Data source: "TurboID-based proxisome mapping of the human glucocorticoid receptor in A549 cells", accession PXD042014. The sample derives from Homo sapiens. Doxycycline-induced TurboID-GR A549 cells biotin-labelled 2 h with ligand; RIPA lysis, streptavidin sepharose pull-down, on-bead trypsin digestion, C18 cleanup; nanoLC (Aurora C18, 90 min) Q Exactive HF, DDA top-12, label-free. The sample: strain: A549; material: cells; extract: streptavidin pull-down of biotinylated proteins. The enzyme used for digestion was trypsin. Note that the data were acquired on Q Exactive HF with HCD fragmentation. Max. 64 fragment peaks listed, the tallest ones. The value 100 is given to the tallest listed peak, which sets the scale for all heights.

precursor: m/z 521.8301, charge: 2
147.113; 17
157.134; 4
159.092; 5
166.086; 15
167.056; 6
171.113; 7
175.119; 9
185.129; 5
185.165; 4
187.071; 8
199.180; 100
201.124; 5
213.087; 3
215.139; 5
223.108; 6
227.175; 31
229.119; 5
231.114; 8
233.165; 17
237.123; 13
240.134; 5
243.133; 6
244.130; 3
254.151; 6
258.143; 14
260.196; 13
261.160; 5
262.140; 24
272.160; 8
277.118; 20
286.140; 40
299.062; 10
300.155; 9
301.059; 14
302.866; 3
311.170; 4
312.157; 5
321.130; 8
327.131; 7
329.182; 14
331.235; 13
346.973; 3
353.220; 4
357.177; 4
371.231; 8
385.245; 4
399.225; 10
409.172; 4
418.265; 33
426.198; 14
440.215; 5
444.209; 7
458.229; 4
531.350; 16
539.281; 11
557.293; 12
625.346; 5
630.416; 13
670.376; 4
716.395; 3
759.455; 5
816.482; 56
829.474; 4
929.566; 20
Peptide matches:
1. ILGEVISALK, secure, 99%
Mods: none
Theoretical neutral mass: 1041.6434 Da
Precursor mass error: +2.2 ppm
Share of listed intensity explained: 58%
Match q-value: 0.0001
Taxon: Homo sapiens
Measured neutral mass: 1041.646 Da
Peak assignments: 147.113: y1 | 157.134: internal-AL-CO | 171.113: internal-LG | 185.129: internal-AL | 187.071: internal-GE | 199.180: a2 | 201.124: internal-IS | 227.175: b2 | 229.119: internal-EV | 254.151: internal-ISA-H2O | 260.196: y2 | 272.160: internal-ISA | 286.140: internal-GEV | 300.155: internal-LGE | 331.235: y3 | 371.231: y7-H2O²⁺ | 385.245: internal-ISAL | 399.225: internal-LGEV | 418.265: y4 | 531.350: y5 | 630.416: y6 | 759.455: y7 | 816.482: y8 | 929.566: y9